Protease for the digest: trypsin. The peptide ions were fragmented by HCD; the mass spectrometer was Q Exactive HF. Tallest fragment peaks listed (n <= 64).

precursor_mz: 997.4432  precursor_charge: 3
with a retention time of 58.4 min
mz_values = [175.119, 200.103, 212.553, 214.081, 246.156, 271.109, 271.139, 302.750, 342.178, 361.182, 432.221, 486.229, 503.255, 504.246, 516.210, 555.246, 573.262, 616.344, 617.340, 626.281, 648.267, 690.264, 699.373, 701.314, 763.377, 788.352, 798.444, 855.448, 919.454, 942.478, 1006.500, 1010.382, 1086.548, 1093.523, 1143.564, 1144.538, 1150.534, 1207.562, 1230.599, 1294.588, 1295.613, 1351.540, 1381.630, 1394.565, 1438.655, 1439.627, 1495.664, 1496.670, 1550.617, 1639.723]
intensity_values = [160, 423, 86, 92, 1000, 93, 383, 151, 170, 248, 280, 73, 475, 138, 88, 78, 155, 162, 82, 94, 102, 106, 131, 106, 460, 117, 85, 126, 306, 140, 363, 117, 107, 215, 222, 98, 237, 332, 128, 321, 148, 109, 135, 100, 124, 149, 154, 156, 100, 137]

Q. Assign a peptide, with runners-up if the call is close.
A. AQAASGSAGSSSSSSGAGSGGSSGGSSGVM(ox)LAADAR
Confidence: confident

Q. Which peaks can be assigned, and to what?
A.
175.119: y1
200.103: b2
246.156: y2
271.139: b3
342.178: b4
361.182: y3
432.221: y4
486.229: b6
503.255: y5
555.246: b7-H2O
573.262: b7
616.344: y6
626.281: b8-H2O
699.373: y7-CH4SO
701.314: b9
763.377: y7
788.352: b10
798.444: y8-CH4SO
919.454: y9
1006.500: y10
1086.548: y12-CH4SO
1093.523: y11
1143.564: y13-CH4SO
1150.534: y12
1207.562: y13
1230.599: y14-CH4SO
1294.588: y14
1381.630: y15
1438.655: y16
1495.664: y17
1496.670: y17 iso1
1639.723: y19

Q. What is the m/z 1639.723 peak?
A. Peak m/z 1639.723 -> y19: the last 19 residues (GSGGSSGGSSGVMLAADAR), charge 1+.